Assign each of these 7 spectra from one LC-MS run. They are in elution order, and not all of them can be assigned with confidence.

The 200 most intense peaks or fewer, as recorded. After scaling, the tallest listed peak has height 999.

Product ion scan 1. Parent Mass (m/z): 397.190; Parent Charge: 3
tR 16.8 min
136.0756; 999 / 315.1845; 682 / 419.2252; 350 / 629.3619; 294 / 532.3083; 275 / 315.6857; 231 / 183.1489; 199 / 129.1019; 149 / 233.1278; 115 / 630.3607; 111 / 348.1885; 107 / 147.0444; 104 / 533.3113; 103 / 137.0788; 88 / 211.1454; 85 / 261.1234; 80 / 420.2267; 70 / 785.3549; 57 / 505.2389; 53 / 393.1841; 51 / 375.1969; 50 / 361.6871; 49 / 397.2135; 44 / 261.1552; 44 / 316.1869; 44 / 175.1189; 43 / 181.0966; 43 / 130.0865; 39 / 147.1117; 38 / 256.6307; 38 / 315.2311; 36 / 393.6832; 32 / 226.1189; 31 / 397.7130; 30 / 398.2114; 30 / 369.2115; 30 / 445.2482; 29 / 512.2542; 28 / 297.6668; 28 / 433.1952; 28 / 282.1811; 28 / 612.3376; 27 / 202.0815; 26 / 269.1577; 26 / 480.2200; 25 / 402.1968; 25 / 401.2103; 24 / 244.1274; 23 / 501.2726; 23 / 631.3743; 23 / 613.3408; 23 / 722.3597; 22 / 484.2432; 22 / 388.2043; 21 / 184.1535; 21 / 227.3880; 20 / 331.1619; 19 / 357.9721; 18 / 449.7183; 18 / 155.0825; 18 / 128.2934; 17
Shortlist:
1) YQLGSEHAER 50%
2) something else 50%
Ions assigned: 136.0756 = imm Y, 137.0788 = imm Y 13C, 175.1189 = y1, 256.6307 = y4 2+, 375.1969 = y3, 393.1841 = y7 2+, 393.6832 = y7 2+ 13C, 449.7183 = y8 2+, 505.2389 = y9-NH3 2+, 512.2542 = y4, 785.3549 = y7

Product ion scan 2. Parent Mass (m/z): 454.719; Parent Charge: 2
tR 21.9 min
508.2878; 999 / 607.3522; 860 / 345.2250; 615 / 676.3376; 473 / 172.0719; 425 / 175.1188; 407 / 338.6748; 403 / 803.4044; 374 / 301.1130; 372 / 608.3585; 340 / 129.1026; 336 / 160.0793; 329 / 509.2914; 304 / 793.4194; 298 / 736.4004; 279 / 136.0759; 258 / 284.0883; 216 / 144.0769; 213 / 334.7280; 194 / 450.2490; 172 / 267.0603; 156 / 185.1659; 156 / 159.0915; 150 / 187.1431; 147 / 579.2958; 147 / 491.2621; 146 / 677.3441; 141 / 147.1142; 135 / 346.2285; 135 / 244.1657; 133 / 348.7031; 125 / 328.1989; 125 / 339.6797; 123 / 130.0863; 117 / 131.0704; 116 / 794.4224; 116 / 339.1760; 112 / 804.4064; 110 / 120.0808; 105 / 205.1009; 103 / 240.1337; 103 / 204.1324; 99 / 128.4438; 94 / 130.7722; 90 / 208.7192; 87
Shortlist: unidentified

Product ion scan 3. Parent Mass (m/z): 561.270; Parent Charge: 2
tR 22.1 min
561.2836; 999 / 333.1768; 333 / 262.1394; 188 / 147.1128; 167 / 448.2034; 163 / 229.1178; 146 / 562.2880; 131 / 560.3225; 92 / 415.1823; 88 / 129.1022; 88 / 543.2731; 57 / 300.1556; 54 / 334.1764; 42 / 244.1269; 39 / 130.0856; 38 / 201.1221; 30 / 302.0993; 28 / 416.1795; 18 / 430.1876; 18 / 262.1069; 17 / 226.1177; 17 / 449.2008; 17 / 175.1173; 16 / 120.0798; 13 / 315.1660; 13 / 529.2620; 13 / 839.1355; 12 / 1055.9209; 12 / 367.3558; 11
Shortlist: none found

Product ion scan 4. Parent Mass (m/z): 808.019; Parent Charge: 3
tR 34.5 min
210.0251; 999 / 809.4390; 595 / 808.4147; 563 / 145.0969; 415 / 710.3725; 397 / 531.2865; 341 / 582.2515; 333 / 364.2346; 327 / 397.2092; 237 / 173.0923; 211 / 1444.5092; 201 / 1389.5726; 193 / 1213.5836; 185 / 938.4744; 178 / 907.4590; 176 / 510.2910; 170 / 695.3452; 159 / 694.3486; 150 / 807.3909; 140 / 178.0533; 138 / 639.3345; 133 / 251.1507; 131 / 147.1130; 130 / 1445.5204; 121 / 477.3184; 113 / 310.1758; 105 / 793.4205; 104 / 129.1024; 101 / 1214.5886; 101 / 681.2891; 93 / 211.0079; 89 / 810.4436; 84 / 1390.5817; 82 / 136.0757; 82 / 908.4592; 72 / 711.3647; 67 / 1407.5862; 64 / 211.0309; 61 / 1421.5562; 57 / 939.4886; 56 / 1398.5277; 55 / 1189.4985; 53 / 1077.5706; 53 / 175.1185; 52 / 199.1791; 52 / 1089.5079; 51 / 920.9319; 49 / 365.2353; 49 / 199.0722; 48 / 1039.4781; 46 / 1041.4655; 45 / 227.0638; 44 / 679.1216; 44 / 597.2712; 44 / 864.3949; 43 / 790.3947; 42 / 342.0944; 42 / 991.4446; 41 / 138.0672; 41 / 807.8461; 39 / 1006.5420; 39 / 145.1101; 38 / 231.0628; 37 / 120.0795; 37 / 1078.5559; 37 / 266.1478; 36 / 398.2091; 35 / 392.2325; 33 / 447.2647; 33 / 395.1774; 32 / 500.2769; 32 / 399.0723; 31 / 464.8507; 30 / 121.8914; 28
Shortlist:
1) EDDDDAEMTHSVAVNVYPATSR 90%
Molecular formula: C99H152N28O41S; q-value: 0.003
Ions assigned: 136.0757 = imm Y, 175.1185 = y1, 227.0638 = b2-H2O, 266.1478 = y5 2+, 342.0944 = b3-H2O, 397.2092 = y7 2+, 531.2865 = y5, 694.3486 = y6, 793.4205 = y7, 907.4590 = y8, 908.4592 = y8 13C, 1006.5420 = y9, 1077.5706 = y10, 1089.5079 = y20 2+, 1398.5277 = b13-H2O

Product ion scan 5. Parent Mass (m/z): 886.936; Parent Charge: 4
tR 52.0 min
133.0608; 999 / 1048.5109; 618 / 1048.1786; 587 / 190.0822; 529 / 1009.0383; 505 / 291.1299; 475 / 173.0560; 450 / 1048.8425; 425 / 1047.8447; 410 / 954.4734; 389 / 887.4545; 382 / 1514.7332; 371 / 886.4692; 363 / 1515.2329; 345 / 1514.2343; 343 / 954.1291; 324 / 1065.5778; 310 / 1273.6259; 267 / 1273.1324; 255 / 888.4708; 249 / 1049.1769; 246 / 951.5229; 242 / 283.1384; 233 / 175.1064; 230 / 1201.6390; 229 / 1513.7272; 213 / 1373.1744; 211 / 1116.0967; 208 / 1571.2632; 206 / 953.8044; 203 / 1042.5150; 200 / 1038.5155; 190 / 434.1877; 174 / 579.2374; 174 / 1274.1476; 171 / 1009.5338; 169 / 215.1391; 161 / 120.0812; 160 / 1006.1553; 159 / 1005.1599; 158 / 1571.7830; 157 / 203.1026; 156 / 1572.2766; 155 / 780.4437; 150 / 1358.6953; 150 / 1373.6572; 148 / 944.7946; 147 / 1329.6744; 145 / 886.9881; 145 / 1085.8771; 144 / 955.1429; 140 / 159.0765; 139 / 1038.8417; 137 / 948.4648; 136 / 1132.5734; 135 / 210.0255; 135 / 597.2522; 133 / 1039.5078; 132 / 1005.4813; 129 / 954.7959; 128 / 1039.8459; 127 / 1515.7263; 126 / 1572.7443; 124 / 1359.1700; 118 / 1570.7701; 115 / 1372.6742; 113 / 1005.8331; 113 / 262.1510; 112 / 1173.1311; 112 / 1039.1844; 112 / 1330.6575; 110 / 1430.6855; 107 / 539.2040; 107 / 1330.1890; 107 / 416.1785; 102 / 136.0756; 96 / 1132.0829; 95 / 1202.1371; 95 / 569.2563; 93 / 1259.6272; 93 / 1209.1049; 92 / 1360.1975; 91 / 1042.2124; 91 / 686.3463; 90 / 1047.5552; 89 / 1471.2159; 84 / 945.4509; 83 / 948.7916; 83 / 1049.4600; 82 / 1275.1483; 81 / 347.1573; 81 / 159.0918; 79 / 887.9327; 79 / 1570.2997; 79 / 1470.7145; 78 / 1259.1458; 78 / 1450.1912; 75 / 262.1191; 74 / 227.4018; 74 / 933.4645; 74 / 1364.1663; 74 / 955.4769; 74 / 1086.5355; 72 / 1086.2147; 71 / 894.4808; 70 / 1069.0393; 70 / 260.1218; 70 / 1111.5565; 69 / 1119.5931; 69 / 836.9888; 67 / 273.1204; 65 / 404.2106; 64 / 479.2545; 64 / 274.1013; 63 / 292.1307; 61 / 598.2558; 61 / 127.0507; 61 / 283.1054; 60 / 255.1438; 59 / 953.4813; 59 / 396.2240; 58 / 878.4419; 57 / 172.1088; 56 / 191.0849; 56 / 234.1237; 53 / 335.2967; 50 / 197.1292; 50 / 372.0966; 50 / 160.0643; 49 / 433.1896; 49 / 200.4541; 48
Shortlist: not identified

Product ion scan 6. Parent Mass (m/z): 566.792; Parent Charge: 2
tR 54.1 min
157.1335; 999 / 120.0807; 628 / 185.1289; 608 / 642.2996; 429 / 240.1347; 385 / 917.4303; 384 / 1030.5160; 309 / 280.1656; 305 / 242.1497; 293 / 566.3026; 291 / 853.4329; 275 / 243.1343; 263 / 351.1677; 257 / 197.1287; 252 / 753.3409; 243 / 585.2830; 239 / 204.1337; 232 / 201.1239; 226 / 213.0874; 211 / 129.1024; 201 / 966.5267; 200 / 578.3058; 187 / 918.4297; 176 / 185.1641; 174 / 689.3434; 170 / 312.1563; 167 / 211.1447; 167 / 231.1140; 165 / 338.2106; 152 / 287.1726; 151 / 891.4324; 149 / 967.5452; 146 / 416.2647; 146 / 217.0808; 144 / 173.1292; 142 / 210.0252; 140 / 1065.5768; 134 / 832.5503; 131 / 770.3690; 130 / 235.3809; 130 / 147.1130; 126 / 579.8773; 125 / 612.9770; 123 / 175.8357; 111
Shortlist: no confident match

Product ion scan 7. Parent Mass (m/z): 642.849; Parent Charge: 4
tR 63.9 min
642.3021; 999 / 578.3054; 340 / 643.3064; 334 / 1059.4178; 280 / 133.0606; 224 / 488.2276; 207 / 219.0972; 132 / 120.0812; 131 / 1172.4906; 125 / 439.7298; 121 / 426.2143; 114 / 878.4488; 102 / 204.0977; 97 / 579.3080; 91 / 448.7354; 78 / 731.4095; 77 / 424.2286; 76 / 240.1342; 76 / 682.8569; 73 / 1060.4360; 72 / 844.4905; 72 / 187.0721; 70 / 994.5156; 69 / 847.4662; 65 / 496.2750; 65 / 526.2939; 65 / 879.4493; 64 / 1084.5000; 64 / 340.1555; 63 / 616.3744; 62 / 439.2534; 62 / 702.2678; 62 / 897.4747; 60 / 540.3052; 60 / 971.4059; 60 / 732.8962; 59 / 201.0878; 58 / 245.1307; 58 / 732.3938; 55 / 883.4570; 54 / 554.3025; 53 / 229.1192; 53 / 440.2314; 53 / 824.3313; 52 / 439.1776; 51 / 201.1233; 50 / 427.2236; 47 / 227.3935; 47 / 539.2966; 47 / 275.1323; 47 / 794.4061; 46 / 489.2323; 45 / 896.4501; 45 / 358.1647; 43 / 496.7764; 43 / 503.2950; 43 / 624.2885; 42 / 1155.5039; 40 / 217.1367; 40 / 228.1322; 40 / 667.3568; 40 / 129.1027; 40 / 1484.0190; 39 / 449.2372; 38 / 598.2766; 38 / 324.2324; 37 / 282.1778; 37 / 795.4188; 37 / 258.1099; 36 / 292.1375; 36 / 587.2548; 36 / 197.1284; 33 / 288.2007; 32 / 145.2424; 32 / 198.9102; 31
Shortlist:
1) QSDGPLPVVIVVQEIFGVHEHIR 60%
2) something else 40%
Ions assigned: 120.0812 = imm F, 288.2007 = y2, 424.2286 = y7 2+, 554.3025 = y4, 598.2766 = b6, 682.8569 = y11 2+, 732.3938 = y12 2+, 732.8962 = y12 2+ 13C, 794.4061 = b8, 847.4662 = y7, 994.5156 = y8

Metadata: Organisms in this study: Escherichia coli and Saccharomyces cerevisiae. The sample: material: recombinant Trx-Pol32 RBM (aa 248-264) fusion protein expressed in E. coli; treatment: in vitro kinase reaction with TAP-tagged Cdc7. enzyme=trypsin. These are HCD spectra acquired on Orbitrap Exploris 480.